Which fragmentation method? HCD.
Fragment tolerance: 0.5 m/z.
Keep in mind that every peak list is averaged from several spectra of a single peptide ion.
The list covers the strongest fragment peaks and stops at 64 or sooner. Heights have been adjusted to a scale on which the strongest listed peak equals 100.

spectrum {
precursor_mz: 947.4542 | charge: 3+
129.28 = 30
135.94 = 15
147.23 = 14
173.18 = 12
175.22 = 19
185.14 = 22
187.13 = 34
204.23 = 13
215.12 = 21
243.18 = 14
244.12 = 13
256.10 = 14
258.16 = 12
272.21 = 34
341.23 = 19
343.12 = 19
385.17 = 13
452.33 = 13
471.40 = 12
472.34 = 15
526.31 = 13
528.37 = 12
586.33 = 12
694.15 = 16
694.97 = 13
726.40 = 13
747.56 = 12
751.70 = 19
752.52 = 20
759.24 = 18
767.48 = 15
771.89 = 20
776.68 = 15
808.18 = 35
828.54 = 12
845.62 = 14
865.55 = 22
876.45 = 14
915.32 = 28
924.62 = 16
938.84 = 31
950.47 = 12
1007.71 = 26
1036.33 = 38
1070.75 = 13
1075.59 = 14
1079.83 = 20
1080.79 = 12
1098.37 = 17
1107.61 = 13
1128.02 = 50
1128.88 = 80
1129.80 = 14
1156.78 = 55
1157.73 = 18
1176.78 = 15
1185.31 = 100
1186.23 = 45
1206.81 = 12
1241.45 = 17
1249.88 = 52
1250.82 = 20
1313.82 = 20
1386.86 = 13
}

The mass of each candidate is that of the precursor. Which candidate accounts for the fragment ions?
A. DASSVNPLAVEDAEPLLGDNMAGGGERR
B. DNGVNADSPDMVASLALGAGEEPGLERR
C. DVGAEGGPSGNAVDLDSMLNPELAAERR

C.

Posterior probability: 99%
Assigned peaks:
175.22  y1
528.37  y9^2+
1386.86  y12
694.15  y12^2+
751.70  y13^2+
808.18  y14^2+
865.55  y15^2+
915.32  y16^2+
1007.71  y18^2+
1036.33  y19^2+
1079.83  y20^2+
1128.02  y21^2+
1156.78  y22^2+
1185.31  y23^2+
1249.88  y24^2+
1313.82  y26^2+
876.45  y26^3+
215.12  b2
272.21  b3
343.12  b4
472.34  b5
586.33  b7
1070.75  y20-H2O^2+
187.13  a2
471.40  y8^2+ or b11^2+
752.52  y21^3+ or b9-H2O
950.47  b20^2+ or y17^2+